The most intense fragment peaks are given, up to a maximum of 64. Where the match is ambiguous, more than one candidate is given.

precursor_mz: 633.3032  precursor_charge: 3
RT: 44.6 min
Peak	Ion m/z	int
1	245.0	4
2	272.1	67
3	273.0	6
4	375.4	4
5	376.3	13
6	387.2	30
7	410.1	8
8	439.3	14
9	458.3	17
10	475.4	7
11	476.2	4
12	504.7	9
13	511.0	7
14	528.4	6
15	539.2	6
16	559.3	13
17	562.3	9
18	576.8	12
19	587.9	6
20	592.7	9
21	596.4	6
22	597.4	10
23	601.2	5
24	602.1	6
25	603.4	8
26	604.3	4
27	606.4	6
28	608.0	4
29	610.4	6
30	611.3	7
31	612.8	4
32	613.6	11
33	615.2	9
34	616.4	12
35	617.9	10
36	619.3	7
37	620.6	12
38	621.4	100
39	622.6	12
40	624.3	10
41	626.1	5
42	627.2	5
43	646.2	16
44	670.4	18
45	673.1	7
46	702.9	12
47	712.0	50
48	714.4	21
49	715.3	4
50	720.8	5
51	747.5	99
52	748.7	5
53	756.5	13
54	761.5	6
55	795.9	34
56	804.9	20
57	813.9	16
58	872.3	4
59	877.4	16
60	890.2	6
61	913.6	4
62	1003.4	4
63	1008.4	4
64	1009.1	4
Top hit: [+229.1629]-VQAWYMDESTADPR, 0.99
Mods: a TMT 6/10/11-plex tag on the N-terminus
Molecular formula: C80[13C]4H125N20[15N]O27S
Error: -0.1 ppm
Backbone bonds with an ion: 10 of 13
From protein: Acireductone dioxygenase (Adi1, Q99JT9)
Residues the ladder does not order: V1-A3, P13-R14
Ion assignments: 747.5 -> b11-H2O++ | 272.1 -> y2 | 712.0 -> b10-H2O++ | 387.2 -> y3 | 714.4 -> b4 | 804.9 -> b12-H2O++ | 670.4 -> b9++ | 458.3 -> y4 | 877.4 -> b5 | 646.2 -> y6 | 813.9 -> b12++ | 439.3 -> b2-H2O | 756.5 -> b11++ | 559.3 -> y5 | 617.9 -> b8-H2O++ | 592.7 -> y10++ | 562.3 -> b7++ | 528.4 -> b3 | 872.3 -> y8-H2O | 1003.4 -> y9-H2O | 1008.4 -> b6 | 715.3 -> b4 M+1

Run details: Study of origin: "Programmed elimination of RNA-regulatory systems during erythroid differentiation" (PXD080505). The study covers Homo sapiens and Mus musculus. Conditions of this sample: material: sorted blood reticulocytes; method: TMT multiplexed, SPS-MS3 with FAIMS; fraction: BPRP fraction 03. Peptides were generated by digestion with trypsin. The technique used to fragment the peptides was CID. Fragment m/z values are accurate only to about 0.5.